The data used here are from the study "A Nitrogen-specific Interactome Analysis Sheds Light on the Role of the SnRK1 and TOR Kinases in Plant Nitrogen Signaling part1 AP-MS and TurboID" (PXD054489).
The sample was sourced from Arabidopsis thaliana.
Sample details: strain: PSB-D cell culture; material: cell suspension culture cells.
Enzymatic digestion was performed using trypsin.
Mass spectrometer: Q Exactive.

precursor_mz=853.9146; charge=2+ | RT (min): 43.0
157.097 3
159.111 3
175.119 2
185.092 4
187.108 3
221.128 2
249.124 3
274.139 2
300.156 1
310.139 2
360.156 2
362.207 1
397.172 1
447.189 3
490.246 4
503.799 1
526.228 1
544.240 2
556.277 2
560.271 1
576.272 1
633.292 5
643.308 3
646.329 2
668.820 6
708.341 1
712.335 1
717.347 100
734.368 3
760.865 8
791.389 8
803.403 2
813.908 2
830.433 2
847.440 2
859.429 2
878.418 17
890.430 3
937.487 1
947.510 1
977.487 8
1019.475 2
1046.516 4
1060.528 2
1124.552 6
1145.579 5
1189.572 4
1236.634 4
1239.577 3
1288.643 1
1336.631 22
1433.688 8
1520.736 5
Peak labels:
175.119: y1
490.246: y4
734.368: y6
791.389: y7
878.418: y8
977.487: y9
1124.552: y10
1239.577: y11
1336.631: y12
668.820: y12++
1433.688: y13
717.347: y13++
1520.736: y14
760.865: y14++
187.108: b2
274.139: b3
708.341: y13-H2O++
712.335: b7-H2O
159.111: a2
157.097: int SP-CO
185.092: int SP
310.139: int PPD
360.156: int PDF
397.172: int SPPD
556.277: int PPDFV
643.308: int PPDFVS
What it could be: {"SVSPPDFVSGPFPSMR": "high"}
Elemental formula: C77H115N19O23S
Precursor error: +0.7 ppm
Intensity explained: 79%
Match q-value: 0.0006
Order not fixed by the main ion series: S1-V2, P11-F12, P13-M15